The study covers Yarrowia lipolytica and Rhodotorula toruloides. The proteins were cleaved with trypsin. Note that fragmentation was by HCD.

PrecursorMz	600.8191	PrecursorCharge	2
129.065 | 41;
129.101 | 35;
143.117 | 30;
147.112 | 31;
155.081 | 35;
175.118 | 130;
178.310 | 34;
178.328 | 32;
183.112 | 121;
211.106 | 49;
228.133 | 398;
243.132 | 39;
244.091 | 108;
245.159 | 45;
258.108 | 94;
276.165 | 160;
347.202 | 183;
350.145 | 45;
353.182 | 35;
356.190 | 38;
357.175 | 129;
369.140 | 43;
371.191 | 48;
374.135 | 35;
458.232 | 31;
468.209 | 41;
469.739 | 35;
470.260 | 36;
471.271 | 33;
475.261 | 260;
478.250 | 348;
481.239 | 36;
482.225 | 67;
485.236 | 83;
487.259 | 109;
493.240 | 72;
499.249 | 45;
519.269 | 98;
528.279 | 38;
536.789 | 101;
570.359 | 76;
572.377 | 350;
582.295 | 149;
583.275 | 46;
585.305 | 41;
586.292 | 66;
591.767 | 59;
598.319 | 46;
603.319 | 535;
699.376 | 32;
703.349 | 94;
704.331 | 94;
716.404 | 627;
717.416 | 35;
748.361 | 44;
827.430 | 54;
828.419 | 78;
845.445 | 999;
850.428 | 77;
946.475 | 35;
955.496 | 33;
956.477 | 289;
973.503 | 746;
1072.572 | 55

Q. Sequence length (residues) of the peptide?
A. 11 amino acid residues.

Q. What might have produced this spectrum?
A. GAVQELQQATR
Posterior probability: 99%

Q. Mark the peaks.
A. y1+ 175.12 | y2+ 276.17 | y3+ 347.20 | y4+ 475.26 | y5+ 603.32 | y6+ 716.40 | y7+ 845.45 | y8+ 973.50 | y8++ 487.26 | y9+ 1072.57 | y9++ 536.79 | b2+ 129.07 | b3+ 228.13 | b4+ 356.19 | b5+ 485.24 | b6+ 598.32 | y4-NH3+ 458.23 | y5-H2O+ 585.31 | y5-NH3+ 586.29 | y6-NH3+ 699.38 | y7-H2O+ 827.43 | y7-NH3+ 828.42 | y8-H2O+ 955.50 | y8-NH3+ 956.48 | y8-H2O++ 478.25 | y9-NH3++ 528.28 | b5-NH3+ 468.21 | int(EL) 243.13 | int(QE) 258.11 | int(QEL-H2O) 353.18 | int(VQE) 357.18 | int(QEL) 371.19 | int(VQEL) 470.26 | int(QELQ) 499.25

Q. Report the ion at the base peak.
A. The peak at m/z 845.445 comes from y7+, that is, the last 7 residues (ELQQATR), charge 1+.

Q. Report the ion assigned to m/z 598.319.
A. m/z 598.319 represents b6+, namely the first 6 residues (GAVQEL), charge 1+.

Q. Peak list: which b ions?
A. b2, b3, b4, b5 and b6.